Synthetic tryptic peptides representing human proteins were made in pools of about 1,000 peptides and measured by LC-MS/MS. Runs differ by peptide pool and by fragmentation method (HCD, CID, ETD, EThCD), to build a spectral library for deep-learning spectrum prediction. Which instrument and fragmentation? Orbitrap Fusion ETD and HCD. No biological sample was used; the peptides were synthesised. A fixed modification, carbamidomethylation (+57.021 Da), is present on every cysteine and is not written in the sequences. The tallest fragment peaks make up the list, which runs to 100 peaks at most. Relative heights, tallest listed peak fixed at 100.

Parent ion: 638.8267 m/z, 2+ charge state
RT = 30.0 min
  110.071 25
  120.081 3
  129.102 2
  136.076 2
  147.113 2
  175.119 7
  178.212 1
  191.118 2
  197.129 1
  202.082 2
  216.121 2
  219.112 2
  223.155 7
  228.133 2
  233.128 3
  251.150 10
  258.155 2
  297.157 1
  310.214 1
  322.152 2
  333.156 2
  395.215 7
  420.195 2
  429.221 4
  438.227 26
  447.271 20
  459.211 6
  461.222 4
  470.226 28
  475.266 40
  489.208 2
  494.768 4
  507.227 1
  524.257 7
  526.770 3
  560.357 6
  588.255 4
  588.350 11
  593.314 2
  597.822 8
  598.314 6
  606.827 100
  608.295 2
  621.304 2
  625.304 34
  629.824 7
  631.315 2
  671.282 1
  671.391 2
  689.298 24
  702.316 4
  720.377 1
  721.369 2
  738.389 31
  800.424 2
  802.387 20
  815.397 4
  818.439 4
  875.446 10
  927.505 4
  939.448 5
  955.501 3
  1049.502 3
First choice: [Gln->pyro-Glu]-QLIHLTEHM[Oxidation]R
Chance of being right: 99%
Mods: cyclisation to pyroglutamate on the N-terminus and oxidation on M9; Chemical formula: C55H89N17O16S; Calculated monoisotopic mass: 1275.6394 Da; Share of listed intensity explained: 84%; Bonds covered: 8 of 9; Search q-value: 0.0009; Observed mass: 1275.639 Da; Residues whose order the peaks leave open: Q1-L2
Peak assignments: 110.07 (H immonium); 175.12 (y1); 197.13 (a2); 258.16 (y2-CH4SO); 310.21 (a3); 322.15 (y2); 395.22 (y3-CH4SO); 438.23 (y7-CH4SO(2+)); 447.27 (a4); 459.21 (y3); 461.22 (y7-H2O(2+)); 470.23 (y7(2+)); 475.27 (b4); 494.77 (y8-CH4SO(2+)); 524.26 (y4-CH4SO); 526.77 (y8(2+)); 560.36 (a5); 588.26 (y4); 588.35 (b5); 606.83 (precursor-CH4SO(2+)); 625.30 (y5-CH4SO); 629.82 (precursor-H2O(2+)); 671.39 (b6-H2O); 689.30 (y5); 738.39 (y6-CH4SO); 800.42 (b7-H2O); 802.39 (y6); 818.44 (b7); 875.45 (y7-CH4SO); 927.51 (a8); 939.45 (y7); 955.50 (b8)